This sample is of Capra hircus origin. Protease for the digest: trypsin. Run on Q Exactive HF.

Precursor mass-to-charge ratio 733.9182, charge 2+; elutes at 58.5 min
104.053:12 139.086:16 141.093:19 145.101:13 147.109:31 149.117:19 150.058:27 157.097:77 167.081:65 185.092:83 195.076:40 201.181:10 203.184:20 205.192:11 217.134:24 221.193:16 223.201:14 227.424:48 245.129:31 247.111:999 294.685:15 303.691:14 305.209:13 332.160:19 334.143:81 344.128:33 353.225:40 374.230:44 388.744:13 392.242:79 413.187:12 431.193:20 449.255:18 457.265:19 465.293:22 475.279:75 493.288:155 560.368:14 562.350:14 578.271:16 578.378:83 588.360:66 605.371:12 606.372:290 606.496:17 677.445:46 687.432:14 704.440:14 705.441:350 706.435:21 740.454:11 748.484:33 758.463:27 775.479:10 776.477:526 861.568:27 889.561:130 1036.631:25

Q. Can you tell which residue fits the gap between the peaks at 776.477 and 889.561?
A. A gap of 113.084 fits leucine or isoleucine (L/I), residue mass 113.084.

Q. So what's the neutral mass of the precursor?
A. It is 1465.822 Da, since (m/z − 1.00728) × 2 gives that value.

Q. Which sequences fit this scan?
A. (+304.21)-STIVAIFPSPM
Probability correct: 0.99

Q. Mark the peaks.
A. 150.058 -> y1 | 247.111 -> y2 | 334.143 -> y3 | 431.193 -> y4 | 392.242 -> b1 | 493.288 -> b2 | 606.372 -> b3 | 705.441 -> b4 | 776.477 -> b5 | 889.561 -> b6 | 1036.631 -> b7 | 413.187 -> y4-H2O | 475.279 -> b2-H2O | 588.360 -> b3-H2O | 687.432 -> b4-H2O | 758.463 -> b5-H2O | 465.293 -> a2 | 578.378 -> a3 | 677.445 -> a4 | 748.484 -> a5 | 861.568 -> a6 | 157.097 -> internal PS-CO | 167.081 -> internal PS-H2O | 185.092 -> internal PS | 217.134 -> internal FP-CO | 245.129 -> internal FP | 332.160 -> internal FPS | 104.053 -> imm. M | 305.209 -> cleaved tag

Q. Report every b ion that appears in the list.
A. b1, b2, b3, b4, b5, b6 and b7.

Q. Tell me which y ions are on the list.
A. y1, y2, y3 and y4.

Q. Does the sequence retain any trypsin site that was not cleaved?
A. No, none.